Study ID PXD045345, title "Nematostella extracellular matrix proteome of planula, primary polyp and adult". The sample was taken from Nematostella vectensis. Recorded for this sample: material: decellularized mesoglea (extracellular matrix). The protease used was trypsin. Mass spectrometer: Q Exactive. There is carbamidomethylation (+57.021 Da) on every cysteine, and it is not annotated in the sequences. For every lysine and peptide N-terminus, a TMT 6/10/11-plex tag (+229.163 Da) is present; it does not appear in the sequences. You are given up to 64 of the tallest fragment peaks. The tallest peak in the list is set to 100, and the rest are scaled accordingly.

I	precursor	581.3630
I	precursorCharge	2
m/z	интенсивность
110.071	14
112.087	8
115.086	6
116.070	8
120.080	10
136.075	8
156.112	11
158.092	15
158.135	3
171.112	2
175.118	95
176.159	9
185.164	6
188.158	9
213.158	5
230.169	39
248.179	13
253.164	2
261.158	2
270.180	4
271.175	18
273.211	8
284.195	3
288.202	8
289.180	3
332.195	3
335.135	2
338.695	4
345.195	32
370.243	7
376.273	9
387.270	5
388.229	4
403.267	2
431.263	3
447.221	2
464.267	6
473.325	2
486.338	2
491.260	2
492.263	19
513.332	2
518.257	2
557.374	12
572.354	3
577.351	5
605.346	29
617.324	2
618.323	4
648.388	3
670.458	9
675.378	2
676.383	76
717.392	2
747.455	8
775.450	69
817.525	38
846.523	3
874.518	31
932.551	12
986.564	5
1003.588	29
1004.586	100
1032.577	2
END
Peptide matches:
- DFIAVVLR (confidence 0.99)
Calculated monoisotopic mass: 1160.7120 Da
Mass error: -0.5 ppm
Bond coverage: 7 of 7
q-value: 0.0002
Measured neutral mass: 1160.711 Da
Residues whose order the peaks leave open: none
Labelled peaks: immonium R-NH3 112.087 | immonium F 120.080 | y1-NH3+ 158.092 | internal-AV 171.112 | y1+ 175.118 | internal-VL-CO 185.164 | internal-VL 213.158 | whole tag 230.169 | internal-FI 261.158 | internal-AVV 270.180 | y2-NH3+ 271.175 | internal-IAV 284.195 | y2+ 288.202 | internal-FIA 332.195 | b1+ 345.195 | y3-NH3+ 370.243 | y3+ 387.270 | internal-FIAV 431.263 | a2+ 464.267 | y4+ 486.338 | b2+ 492.263 | y5+ 557.374 | precursor-H2O++ 572.354 | a3+ 577.351 | b3+ 605.346 | a4+ 648.388 | y6+ 670.458 | b4+ 676.383 | a5+ 747.455 | b5+ 775.450 | y7+ 817.525 | a6+ 846.523 | b6+ 874.518